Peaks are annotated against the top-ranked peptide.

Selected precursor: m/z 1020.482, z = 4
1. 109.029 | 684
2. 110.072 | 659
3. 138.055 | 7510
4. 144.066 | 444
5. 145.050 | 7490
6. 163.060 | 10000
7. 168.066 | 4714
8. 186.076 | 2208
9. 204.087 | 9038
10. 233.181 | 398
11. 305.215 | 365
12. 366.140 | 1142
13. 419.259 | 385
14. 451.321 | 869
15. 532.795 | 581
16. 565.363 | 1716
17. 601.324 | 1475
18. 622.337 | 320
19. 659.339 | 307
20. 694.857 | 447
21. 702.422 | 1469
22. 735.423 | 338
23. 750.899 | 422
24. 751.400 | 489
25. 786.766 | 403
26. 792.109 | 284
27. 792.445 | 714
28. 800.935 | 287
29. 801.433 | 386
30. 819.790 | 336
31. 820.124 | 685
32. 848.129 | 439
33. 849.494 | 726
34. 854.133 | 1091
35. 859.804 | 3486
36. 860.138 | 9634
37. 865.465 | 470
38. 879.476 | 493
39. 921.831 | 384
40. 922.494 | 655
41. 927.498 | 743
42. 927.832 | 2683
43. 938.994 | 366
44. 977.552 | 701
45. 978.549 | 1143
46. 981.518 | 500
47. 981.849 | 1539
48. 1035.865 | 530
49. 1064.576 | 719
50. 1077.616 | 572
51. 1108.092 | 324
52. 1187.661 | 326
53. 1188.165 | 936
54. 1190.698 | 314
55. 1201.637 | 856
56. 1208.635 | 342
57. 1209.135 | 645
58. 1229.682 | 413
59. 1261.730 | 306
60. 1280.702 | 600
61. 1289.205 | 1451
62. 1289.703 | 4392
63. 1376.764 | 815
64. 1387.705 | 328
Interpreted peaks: 451.321 (y1), 565.363 (y2), 702.422 (y3), 849.494 (y4), 977.552 (y6), 1064.576 (y7), 532.795 (y7++), 1201.637 (y8), 601.324 (y8++), 1387.705 (y10), 750.899 (y11++), 419.259 (b1), 138.055 (oxonium HexNAc fragment), 144.066 (oxonium HexNAc fragment), 168.066 (oxonium HexNAc-2H2O), 186.076 (oxonium HexNAc-H2O), 204.087 (oxonium HexNAc), 366.140 (oxonium HexHexNAc), 792.109 (Y0+++), 859.804 (Y1+++), 927.498 (Y2+++), 981.518 (Y3+++), 1187.661 (Y0++), 1289.205 (Y1++), 110.072 (imm. H), 305.215 (whole tag), 751.400 (y11++ isotope), 792.445 (Y0+++ isotope), 860.138 (Y1+++ isotope), 927.832 (Y2+++ isotope), 978.549 (y6 isotope), 981.849 (Y3+++ isotope), 1188.165 (Y0++ isotope), 1289.703 (Y1++ isotope)
Proposed peptide: [TMTpro]-N[Glycan:HexNAc2Hex8]ISGVVLADHSGAFHNK[TMTpro] with an M+2 precursor
Assignment confidence: very likely
Not ruled out: n/a
Modifications: a TMTpro tag on the N-terminus, an N-glycan of composition HexNAc2Hex8 on N1 and a TMTpro tag on K17
Monoisotopic mass: 4075.8864 Da
Share of listed intensity explained: 68%
Bonds covered: 10 of 16
Measured neutral mass: 4077.899 Da (M+2 peak)

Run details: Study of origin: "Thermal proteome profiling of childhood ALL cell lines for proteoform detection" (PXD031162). The sample was sourced from Homo sapiens. The sample: material: cells; health: childhood B cell precursor acute lymphoblastic leukemia; extract: soluble protein after heat treatment; fraction: 55. The protease used was trypsin. MS/MS on Q Exactive HF, fragmentation by HCD.